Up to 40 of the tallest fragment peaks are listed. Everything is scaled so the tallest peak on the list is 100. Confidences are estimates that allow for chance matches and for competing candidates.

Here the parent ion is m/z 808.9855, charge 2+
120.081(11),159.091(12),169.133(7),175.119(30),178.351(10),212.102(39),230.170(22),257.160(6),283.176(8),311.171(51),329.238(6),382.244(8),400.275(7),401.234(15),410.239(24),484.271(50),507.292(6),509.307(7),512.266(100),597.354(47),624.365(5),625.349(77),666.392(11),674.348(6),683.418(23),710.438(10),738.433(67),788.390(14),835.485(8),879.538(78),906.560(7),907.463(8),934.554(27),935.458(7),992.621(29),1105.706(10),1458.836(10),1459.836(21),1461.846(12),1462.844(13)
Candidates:
#1 [TMT6plex]-D[Dehydrated]GQILPVPNVVVR	85%
Elemental formula: C71[13C]4H126N19[15N]O19 | Order not shown by the fragments: D1-Q3, P8-V12
Interpreted peaks:
120.081(11) unknown,159.091(12) unknown,169.133(7) unknown,175.119(30) y1,178.351(10) unknown,212.102(39) int PN,230.170(22) intact tag,257.160(6) y2-NH3,283.176(8) unknown,311.171(51) int VPN,329.238(6) unknown,382.244(8) unknown,400.275(7) unknown,401.234(15) unknown,410.239(24) int VPNV,484.271(50) a3,507.292(6) int PVPNV,509.307(7) int PNVVV,512.266(100) b3,597.354(47) a4,624.365(5) unknown,625.349(77) b4,666.392(11) y6-NH3,674.348(6) unknown,683.418(23) y6,710.438(10) a5,738.433(67) b5,788.390(14) unknown,835.485(8) b6,879.538(78) y8,906.560(7) a7,907.463(8) unknown,934.554(27) b7,935.458(7) unknown,992.621(29) y9,1105.706(10) y10,1458.836(10) unknown,1459.836(21) unknown,1461.846(12) unknown,1462.844(13) unknown

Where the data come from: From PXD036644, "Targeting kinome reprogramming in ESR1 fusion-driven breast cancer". Species listed for the study: Homo sapiens and Mus musculus. The study profiles proteome, phosphoproteome and enriched kinome of estrogen receptor-positive breast cancer patient-derived xenograft tumors, including ESR1 fusion-driven models, to find kinase reprogramming that could be targeted. Tumors were compared in multiplexed TMT experiments with deep fractionation and by targeted kinobead assays. Recorded for this sample: material: patient-derived xenograft tumor; clinical group: ER-positive breast cancer; fraction: 05. The proteins underwent trypsin digestion. The instrument in this experiment was LTQ Orbitrap; ions were fragmented by HCD.